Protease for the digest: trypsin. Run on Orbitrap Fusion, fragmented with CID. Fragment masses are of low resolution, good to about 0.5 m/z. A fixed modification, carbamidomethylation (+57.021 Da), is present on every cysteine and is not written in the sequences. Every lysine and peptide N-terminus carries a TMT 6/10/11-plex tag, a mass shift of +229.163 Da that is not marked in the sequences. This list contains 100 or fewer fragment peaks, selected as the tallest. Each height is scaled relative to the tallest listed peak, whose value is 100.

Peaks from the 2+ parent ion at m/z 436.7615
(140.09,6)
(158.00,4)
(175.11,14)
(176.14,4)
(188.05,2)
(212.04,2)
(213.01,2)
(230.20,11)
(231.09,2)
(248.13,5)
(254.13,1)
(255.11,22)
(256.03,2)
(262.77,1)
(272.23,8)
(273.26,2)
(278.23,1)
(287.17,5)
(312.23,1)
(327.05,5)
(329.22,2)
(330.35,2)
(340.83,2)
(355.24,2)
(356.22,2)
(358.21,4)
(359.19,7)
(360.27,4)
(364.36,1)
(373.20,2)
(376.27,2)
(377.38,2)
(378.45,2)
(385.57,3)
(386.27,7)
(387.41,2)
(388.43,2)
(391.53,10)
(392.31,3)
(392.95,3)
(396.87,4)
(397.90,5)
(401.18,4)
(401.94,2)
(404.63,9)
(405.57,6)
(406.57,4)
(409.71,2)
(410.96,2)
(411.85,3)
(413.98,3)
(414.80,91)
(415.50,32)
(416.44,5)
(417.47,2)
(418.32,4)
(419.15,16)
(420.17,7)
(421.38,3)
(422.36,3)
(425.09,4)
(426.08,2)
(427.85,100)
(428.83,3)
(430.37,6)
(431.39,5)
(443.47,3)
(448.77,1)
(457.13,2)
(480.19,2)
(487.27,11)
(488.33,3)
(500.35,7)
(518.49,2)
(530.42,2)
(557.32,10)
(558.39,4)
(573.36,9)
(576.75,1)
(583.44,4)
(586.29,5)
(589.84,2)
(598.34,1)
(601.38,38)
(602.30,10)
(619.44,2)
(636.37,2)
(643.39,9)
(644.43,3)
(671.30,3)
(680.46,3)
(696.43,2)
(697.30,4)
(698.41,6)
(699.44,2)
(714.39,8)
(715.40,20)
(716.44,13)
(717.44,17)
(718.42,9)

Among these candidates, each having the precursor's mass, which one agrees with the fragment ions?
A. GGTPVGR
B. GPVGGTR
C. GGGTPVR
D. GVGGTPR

Candidate D: GVGGTPR.

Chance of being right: 0.98
Fragment assignments: y1 (175.11), y2 (272.23), y5 (487.27), y6 (586.29), b1 (287.17), b2 (386.27), b4 (500.35), b5 (601.38), b6 (698.41), y2-NH3 (255.11), b5-H2O (583.44), b6-H2O (680.46), a2 (358.21), a5 (573.36), p-H2O++ (427.85), b2 isotope (387.41), y5 isotope (488.33), b5 isotope (602.30), b6 isotope (699.44)